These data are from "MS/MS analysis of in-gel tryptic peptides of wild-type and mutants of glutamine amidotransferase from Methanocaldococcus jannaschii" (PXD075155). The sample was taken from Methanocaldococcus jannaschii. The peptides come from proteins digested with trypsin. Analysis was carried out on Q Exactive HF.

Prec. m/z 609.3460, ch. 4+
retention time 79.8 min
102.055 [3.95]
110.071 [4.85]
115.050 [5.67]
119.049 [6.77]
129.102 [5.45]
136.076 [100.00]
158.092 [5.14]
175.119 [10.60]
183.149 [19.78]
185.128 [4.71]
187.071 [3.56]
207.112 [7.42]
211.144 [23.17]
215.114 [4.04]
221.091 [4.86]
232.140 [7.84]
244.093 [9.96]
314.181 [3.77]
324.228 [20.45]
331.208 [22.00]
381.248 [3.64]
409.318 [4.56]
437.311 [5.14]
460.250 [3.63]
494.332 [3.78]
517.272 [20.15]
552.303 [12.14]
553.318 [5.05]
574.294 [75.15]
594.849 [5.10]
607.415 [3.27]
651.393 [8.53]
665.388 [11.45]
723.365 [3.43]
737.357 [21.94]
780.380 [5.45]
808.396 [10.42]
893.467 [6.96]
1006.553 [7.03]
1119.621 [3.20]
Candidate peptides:
#1 LPILGIC[+71.0371]LGHQLIALAYGGEVGR (65%)
Peak identities:
102.055 [3.95] [imm E]
110.071 [4.85] [imm H]
115.050 [5.67] [int(GG)]
119.049 [6.77] [none]
129.102 [5.45] [none]
136.076 [100.00] [imm Y]
158.092 [5.14] [y1-NH3]
175.119 [10.60] [y1]
183.149 [19.78] [a2]
185.128 [4.71] [int(IA)]
187.071 [3.56] [int(GE)]
207.112 [7.42] [none]
211.144 [23.17] [b2]
215.114 [4.04] [y2-NH3]
221.091 [4.86] [int(YG)]
232.140 [7.84] [y2]
244.093 [9.96] [int(GGE)]
314.181 [3.77] [y3-NH3]
324.228 [20.45] [b3]
331.208 [22.00] [y3]
381.248 [3.64] [int(PILG)]
409.318 [4.56] [a4]
437.311 [5.14] [b4]
460.250 [3.63] [y4]
494.332 [3.78] [b5]
517.272 [20.15] [y5]
552.303 [12.14] [none]
553.318 [5.05] [none]
574.294 [75.15] [y6]
594.849 [5.10] [none]
607.415 [3.27] [b6]
651.393 [8.53] [none]
665.388 [11.45] [b12++]
723.365 [3.43] [none]
737.357 [21.94] [y7]
780.380 [5.45] [none]
808.396 [10.42] [y8]
893.467 [6.96] [none]
1006.553 [7.03] [none]
1119.621 [3.20] [none]